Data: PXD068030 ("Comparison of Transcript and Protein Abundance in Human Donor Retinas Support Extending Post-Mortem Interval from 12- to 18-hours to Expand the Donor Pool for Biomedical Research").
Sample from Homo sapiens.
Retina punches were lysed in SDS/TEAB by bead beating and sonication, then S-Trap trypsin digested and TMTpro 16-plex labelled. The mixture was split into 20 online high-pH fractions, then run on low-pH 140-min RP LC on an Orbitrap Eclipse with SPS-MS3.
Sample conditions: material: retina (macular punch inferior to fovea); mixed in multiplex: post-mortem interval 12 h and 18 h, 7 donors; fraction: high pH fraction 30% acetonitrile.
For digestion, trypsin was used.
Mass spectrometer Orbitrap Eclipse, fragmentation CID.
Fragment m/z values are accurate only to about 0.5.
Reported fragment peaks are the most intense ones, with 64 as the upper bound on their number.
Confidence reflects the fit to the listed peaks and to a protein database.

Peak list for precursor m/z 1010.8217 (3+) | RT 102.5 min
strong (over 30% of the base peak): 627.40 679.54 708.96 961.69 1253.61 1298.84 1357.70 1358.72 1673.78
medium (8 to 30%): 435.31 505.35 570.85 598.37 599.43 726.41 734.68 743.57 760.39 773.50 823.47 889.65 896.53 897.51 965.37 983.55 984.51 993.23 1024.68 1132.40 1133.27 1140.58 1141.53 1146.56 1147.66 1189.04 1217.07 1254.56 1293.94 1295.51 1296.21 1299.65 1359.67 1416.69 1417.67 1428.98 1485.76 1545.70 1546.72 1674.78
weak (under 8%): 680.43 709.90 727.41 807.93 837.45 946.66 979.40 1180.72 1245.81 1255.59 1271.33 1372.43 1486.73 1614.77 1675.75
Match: [TMTpro]-VDSGC[Carbamidomethyl]WMLYEQPNYSGLQYFLR, firm, 99%
PTMs: a TMTpro tag on the N-terminus and carbamidomethylation on C5; Molecular formula: C132[13C]7H201N31[15N]2O39S2; Theoretical neutral mass: 3029.4376 Da; Error: +1.9 ppm; Matched intensity: 79%; Bonds covered: 15 of 21; Protein match: Gamma-crystallin D (CRYGD, P07320); Protein positions: 38-59; Neutral mass: 3029.443 Da; Residues the ladder does not order: V1-C5, P12-N13, G16-L17
Labelled peaks: 435.31 y3, 505.35 b6^2+, 570.85 b7^2+, 598.37 y4, 599.43 y4 M+1, 627.40 b8^2+, 679.54 y11^2+, 708.96 b9^2+, 726.41 y5, 727.41 y5 M+1, 743.57 y12^2+, 773.50 b10^2+, 807.93 y13^2+, 823.47 b5, 837.45 b11^2+, 889.65 y14^2+, 896.53 y7, 897.51 y7 M+1, 983.55 y8, 984.51 y8 M+1, 1024.68 b14^2+, 1140.58 b7, 1141.53 b7 M+1, 1146.56 y9, 1147.66 y9 M+1, 1217.07 b18^2+, 1253.61 b8, 1254.56 b8 M+1, 1298.84 b19^2+, 1357.70 y11, 1358.72 y11 M+1, 1372.43 b20^2+, 1416.69 b9, 1417.67 b9 M+1, 1428.98 b21^2+, 1485.76 y12, 1486.73 y12 M+1, 1545.70 b10, 1546.72 b10 M+1, 1614.77 y13, 1673.78 b11, 1674.78 b11 M+1